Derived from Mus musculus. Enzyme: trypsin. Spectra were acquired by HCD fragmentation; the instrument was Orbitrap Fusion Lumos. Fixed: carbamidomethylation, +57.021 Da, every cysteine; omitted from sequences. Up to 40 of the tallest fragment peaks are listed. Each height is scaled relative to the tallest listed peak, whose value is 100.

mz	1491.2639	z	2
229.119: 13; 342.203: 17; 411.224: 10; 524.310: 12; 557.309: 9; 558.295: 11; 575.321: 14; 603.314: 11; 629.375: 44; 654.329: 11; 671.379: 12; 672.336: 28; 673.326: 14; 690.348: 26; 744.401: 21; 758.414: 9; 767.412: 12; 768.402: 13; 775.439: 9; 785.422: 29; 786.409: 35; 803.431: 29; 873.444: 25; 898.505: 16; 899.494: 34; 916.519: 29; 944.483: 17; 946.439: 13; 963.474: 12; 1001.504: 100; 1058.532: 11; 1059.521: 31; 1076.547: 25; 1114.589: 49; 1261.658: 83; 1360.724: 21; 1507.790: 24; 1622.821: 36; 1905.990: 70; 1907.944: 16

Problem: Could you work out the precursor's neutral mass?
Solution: It comes to 2980.513 Da, via (m/z − 1.00728) × 2.

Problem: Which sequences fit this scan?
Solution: EVIFNSLLCPSVDFVFLGAEDGGQVLR (99%)

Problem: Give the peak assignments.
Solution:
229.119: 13 b2; 342.203: 17 b3; 411.224: 10 unknown; 524.310: 12 unknown; 557.309: 9 unknown; 558.295: 11 unknown; 575.321: 14 a5; 603.314: 11 b5; 629.375: 44 y6; 654.329: 11 unknown; 671.379: 12 unknown; 672.336: 28 b6-H2O; 673.326: 14 b6-NH3; 690.348: 26 b6; 744.401: 21 y7; 758.414: 9 unknown; 767.412: 12 unknown; 768.402: 13 unknown; 775.439: 9 a7; 785.422: 29 b7-H2O; 786.409: 35 b7-NH3; 803.431: 29 b7; 873.444: 25 y8; 898.505: 16 b8-H2O; 899.494: 34 b8-NH3; 916.519: 29 b8; 944.483: 17 y9; 946.439: 13 unknown; 963.474: 12 unknown; 1001.504: 100 y10; 1058.532: 11 b9-H2O; 1059.521: 31 b9-NH3; 1076.547: 25 b9; 1114.589: 49 y11; 1261.658: 83 y12; 1360.724: 21 y13; 1507.790: 24 y14; 1622.821: 36 y15; 1905.990: 70 y18; 1907.944: 16 unknown

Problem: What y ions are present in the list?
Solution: y6, y7, y8, y9, y10, y11, y12, y13, y14, y15 and y18.